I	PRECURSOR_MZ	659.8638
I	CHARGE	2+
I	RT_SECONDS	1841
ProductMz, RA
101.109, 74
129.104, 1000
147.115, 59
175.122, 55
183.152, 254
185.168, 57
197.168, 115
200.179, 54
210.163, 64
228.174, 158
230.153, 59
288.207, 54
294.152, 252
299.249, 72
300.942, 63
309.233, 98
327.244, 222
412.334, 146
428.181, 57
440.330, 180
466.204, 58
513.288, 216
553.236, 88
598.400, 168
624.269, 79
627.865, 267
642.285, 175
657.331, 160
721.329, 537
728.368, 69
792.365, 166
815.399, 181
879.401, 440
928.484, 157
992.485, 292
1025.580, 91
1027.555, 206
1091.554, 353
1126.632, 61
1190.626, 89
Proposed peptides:
#1 KVVISAPASGDM(ox)K (0.99)
Formula: C56H99N15O19S
Error: +12.7 ppm
Observed mass: 1317.713 Da
Residues whose order the peaks leave open: G10-D11
Ions assigned: 147.115 (y1), 294.152 (y2), 466.204 (y4), 553.236 (y5), 624.269 (y6), 721.329 (y7), 792.365 (y8), 879.401 (y9), 992.485 (y10), 1091.554 (y11), 1190.626 (y12), 228.174 (b2), 327.244 (b3), 440.330 (b4), 598.400 (b6), 1025.580 (b11), 513.288 (b11 2+), 129.104 (y1-H2O), 230.153 (y2-CH4SO), 657.331 (y7-CH4SO), 728.368 (y8-CH4SO), 815.399 (y9-CH4SO), 928.484 (y10-CH4SO), 1027.555 (y11-CH4SO), 1126.632 (y12-CH4SO), 210.163 (b2-H2O), 309.233 (b3-H2O), 101.109 (a1), 200.179 (a2), 299.249 (a3), 412.334 (a4), 627.865 (precursor-CH4SO 2+), 428.181 (int. PASGD)

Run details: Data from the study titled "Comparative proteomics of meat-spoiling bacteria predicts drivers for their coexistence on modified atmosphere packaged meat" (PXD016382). For digestion, trypsin was used. Which instrument and fragmentation? Q Exactive HF-X and HCD.